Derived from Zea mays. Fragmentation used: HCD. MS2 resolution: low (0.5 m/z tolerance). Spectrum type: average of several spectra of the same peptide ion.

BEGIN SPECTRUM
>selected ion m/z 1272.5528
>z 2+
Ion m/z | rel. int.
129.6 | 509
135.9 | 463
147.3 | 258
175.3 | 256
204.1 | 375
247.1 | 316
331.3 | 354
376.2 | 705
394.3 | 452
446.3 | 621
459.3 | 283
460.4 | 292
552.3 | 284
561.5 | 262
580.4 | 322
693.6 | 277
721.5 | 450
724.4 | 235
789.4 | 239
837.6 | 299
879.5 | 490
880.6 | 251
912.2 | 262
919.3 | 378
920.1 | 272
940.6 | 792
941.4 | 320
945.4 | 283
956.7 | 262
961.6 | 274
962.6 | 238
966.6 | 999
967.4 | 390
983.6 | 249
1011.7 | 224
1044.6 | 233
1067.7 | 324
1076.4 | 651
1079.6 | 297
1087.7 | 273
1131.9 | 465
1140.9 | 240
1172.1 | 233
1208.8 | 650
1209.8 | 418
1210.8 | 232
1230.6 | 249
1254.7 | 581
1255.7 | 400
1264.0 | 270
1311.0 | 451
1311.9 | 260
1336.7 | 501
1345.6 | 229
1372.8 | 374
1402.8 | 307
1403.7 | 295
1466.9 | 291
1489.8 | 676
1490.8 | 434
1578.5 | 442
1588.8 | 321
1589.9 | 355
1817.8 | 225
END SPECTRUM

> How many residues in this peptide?
It has 22 residues.

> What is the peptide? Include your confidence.
- YTEWFNDVSGHEISGTC[Carbamidomethyl]DDALK [0.99]

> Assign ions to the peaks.
147.3 = y(1), 247.1 = b(2)-H2O, 331.3 = y(3), 376.2 = b(3)-H2O, 394.3 = b(3), 446.3 = y(4), 552.3 = a(4), 561.5 = y(5), 580.4 = b(4), 721.5 = y(6), 879.5 = y(8), 880.6 = y(8) M+1, 956.7 = b(7), 966.6 = y(9), 967.4 = y(9) M+1, 1076.4 = y(19)^2, 1079.6 = y(10), 1140.9 = y(20)^2, 1208.8 = y(11), 1209.8 = y(11) M+1, 1264.0 = prec-H2O^2, 1336.7 = b(11), 1345.6 = y(12), 1402.8 = y(13), 1403.7 = y(13) M+1, 1489.8 = y(14), 1490.8 = y(14) M+1, 1588.8 = y(15), 1589.9 = y(15) M+1, 1817.8 = y(17)